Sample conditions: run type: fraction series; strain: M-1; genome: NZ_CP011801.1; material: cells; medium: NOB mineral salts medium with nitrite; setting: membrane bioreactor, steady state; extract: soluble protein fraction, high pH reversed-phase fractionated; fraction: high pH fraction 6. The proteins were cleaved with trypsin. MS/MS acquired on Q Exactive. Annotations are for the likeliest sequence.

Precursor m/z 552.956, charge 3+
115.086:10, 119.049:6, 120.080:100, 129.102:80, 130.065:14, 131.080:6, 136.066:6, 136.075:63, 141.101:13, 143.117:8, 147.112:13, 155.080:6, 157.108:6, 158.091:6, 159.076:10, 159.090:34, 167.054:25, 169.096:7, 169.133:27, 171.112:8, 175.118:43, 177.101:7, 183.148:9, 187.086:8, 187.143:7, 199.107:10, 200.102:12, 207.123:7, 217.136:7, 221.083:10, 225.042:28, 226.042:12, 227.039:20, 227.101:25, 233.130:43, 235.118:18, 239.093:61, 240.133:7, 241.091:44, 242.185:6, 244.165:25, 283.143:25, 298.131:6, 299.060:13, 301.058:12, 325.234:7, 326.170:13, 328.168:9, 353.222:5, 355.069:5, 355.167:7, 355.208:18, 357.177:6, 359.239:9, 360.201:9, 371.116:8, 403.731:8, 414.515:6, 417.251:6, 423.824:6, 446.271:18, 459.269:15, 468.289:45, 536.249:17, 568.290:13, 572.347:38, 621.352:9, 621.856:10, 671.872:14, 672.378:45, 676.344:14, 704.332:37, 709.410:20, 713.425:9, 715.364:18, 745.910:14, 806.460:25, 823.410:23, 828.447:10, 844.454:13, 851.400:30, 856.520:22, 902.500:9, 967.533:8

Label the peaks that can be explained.
y1 at 175.118, y4 at 459.269, y5 at 572.347, y6 at 709.410, y6(2+) at 355.208, y7 at 806.460, y7(2+) at 403.731, b4 at 536.249, b6 at 704.332, b7 at 851.400, y1-H2O at 157.108, y1-NH3 at 158.091, a7 at 823.410, imm F at 120.080, imm Y at 136.075

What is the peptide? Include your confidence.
{"RYESPAFPHLNLGR": "99%"}

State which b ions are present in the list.
b4, b6 and b7.

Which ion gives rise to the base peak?
The identity of the m/z 120.080 peak is imm F: the immonium ion of phenylalanine.

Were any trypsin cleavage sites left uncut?
It contains 1, located after R1.